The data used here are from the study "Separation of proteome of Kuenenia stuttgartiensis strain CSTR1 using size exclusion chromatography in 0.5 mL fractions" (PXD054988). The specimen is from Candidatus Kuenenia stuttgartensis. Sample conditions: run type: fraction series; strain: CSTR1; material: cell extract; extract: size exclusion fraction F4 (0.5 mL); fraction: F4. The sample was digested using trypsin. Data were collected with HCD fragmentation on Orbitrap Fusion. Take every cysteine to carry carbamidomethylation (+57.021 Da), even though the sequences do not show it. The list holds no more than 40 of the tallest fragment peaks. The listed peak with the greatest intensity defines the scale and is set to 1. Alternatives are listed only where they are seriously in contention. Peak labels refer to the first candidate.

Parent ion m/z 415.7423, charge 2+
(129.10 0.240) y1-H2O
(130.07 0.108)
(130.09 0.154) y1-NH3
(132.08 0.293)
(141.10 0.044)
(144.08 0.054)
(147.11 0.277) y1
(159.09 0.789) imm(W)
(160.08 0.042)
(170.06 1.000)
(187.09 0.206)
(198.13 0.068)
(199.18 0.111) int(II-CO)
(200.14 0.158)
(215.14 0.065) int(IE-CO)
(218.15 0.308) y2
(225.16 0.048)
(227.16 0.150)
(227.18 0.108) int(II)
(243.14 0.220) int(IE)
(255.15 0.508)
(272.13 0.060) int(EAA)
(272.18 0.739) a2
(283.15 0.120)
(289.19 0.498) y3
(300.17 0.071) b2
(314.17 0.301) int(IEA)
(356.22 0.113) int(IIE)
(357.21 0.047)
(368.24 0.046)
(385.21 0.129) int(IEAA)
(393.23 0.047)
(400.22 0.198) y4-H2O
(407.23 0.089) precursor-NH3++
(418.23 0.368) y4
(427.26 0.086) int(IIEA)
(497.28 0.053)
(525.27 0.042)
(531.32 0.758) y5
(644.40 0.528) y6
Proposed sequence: WIIEAAK
ID confidence: 99%
Other possibilities: none
Chemical formula: C40H63N9O10
Monoisotopic mass: 829.4698 Da
Mass error: +0.3 ppm
Explained intensity: 67%